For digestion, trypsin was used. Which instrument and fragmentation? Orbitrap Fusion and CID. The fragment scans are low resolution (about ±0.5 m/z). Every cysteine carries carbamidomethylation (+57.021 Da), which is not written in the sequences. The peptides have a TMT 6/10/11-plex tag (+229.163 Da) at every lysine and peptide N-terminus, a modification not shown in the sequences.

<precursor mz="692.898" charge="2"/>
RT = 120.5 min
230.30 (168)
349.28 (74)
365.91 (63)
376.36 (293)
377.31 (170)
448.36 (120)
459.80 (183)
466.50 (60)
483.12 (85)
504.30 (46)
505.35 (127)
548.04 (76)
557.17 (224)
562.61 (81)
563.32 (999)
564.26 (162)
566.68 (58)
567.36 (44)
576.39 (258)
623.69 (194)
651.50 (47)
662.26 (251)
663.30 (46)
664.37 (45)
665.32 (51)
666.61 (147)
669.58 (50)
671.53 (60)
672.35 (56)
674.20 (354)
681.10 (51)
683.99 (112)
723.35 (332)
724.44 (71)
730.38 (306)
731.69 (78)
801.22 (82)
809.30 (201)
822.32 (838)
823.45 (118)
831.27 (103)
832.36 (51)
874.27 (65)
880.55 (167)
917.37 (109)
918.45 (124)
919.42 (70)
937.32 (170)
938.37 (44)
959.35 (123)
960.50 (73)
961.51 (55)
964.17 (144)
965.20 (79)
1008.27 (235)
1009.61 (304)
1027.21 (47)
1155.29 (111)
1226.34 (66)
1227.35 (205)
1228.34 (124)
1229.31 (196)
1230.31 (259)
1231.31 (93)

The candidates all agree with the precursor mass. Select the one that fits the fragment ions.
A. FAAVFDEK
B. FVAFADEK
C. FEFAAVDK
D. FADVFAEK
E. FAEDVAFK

(D)

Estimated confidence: very high, 99%
Fragment ions:
- 376.36: y(1)
- 505.35: y(2)
- 576.39: y(3)
- 723.35: y(4)
- 822.32: y(5)
- 937.32: y(6)
- 448.36: b(2)
- 563.32: b(3)
- 662.26: b(4)
- 809.30: b(5)
- 880.55: b(6)
- 1009.61: b(7)
- 349.28: a(1)
- 683.99: prec-H2O++
- 564.26: b(3) 13C
- 663.30: b(4) 13C
- 724.44: y(4) 13C
- 823.45: y(5) 13C
- 938.37: y(6) 13C